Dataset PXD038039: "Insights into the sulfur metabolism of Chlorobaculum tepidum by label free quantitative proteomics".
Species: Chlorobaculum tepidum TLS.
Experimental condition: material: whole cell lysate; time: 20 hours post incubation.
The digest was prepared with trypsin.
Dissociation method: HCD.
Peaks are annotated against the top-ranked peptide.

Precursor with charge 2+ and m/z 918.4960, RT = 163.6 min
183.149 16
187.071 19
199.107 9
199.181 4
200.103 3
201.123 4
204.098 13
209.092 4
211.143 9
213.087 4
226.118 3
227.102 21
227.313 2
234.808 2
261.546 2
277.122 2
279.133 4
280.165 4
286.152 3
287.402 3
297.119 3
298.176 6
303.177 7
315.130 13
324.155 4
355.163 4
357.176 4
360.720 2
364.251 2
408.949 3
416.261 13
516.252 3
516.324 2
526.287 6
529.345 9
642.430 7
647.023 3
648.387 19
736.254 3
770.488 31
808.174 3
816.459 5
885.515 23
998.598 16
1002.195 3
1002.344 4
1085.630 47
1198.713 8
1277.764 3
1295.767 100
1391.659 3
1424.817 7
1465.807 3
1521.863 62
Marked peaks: 303.177 is y2, 416.261 is y3, 529.345 is y4, 642.430 is y5, 770.488 is y6, 885.515 is y7, 998.598 is y8, 1085.630 is y9, 1198.713 is y10, 1295.767 is y11, 648.387 is y11^2, 1424.817 is y12, 1521.863 is y13, 187.071 is b2, 315.130 is b3, 286.152 is y2-NH3, 1277.764 is y11-H2O, 816.459 is y14-H2O^2, 297.119 is b3-H2O, 183.149 is int PL-CO, 199.107 is int PE-CO, 200.103 is int AQ, 201.123 is int LS, 209.092 is int PE-H2O, 211.143 is int PL, 226.118 is int QP, 227.102 is int PE, 280.165 is int PLS-H2O, 298.176 is int PLS, 324.155 is int PEP, 355.163 is int QPE, 357.176 is int LDQ, 526.287 is int PLSLD
Likeliest peptide: DAQPEPLSLDQLLLQR (confidence 99%)
Formula: C80H134N22O27 | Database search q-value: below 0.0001 | Species: Chlorobaculum tepidum | Observed mass: 1834.977 Da